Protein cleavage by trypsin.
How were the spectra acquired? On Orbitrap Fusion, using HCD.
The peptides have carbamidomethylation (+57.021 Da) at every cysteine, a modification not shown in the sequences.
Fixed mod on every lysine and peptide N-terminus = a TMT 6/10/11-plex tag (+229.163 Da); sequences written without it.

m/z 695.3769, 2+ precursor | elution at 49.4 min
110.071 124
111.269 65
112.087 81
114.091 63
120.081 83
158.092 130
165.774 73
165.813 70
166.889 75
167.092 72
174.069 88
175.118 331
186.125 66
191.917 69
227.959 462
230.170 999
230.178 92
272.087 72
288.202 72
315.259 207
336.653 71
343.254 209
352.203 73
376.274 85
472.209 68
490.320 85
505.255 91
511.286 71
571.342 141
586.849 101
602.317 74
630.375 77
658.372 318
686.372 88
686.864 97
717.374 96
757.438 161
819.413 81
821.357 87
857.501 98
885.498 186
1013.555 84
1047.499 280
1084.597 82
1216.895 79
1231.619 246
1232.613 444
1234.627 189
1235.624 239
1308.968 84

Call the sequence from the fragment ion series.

The neutral mass is 1388.739 Da for the 2+ precursor at m/z 695.3769.

y ladder, read from the C-terminal end, beginning with water plus a proton (19.018):
y1 175.118: +156.100 = R
y(n) 505.255: +330.137 = a stretch of undetermined residues
y(n) 819.413: +314.158 = a stretch of undetermined residues
y(n) 1047.499: +228.086 = a gap, perhaps M + P, or N + N
Last y ion to MH+: 342.25 = L/I with the terminal +229.16

b ions, from the N-terminus, starting at a proton (1.007):
b1 343.254: +342.247 = L/I with the terminal +229.16
b3 571.342: +228.088 = a gap, perhaps M + P, or N + N
b4 658.372: +87.030 = S
b5 757.438: +99.066 = V
b6 885.498: +128.060 = Q
b7 1013.555: +128.057 = Q
b8 1084.597: +71.042 = A
How far from the last b ion to MH+ minus water? 287.14 = a gap, perhaps M + R, or T + W

Joining the ladders at b 1084.597 and y 175.118: 131.04 = M

These steps get as far as L[gap 228.088]SVQQAMR, leaving the gaps open. Leu and Ile weigh the same, so both are written L.

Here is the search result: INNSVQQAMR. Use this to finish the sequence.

228.088 Da is NN, whose residues add up to 228.086.
The whole peptide comes to 1388.740 Da, against 1388.739 measured.

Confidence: firm, 99%
Matched peaks: 112.087 is imm. R-NH3, 158.092 is y1-NH3, 175.118 is y1, 230.170 is whole tag, 315.259 is a1, 343.254 is b1, 505.255 is y4, 571.342 is b3, 630.375 is a4, 658.372 is b4, 686.372 is precursor-H2O 2+, 686.864 is precursor-NH3 2+, 757.438 is b5, 819.413 is y7, 857.501 is a6, 885.498 is b6, 1013.555 is b7, 1047.499 is y9, 1084.597 is b8